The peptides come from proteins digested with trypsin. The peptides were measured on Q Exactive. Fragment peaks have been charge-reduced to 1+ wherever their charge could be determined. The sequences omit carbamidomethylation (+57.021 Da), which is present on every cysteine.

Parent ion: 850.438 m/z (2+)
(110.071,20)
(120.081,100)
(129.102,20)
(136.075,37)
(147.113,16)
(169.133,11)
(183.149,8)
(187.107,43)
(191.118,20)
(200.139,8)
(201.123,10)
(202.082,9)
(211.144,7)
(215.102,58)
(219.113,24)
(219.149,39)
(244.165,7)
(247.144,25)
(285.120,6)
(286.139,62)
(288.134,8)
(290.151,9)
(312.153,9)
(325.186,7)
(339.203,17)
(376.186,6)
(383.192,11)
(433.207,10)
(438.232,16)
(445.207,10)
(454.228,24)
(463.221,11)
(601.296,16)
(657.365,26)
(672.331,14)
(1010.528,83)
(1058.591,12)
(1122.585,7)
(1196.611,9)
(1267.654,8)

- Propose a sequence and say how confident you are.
    DVAFASVPLQAYGYAK (firm)

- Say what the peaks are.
  120.081: immonium F
129.102: y1-H2O
136.075: immonium Y
147.113: y1
183.149: PL-CO internal
187.107: a2
191.118: AF-CO internal
200.139: y2-H2O
201.123: y2-NH3
211.144: PL internal
215.102: b2
219.113: AF internal
286.139: b3
290.151: AFA internal
339.203: PLQ internal
433.207: b4
438.232: y4
601.296: y5
672.331: y6
1010.528: y9
1267.654: y12

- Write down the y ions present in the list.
  y1, y4, y5, y6, y9 and y12.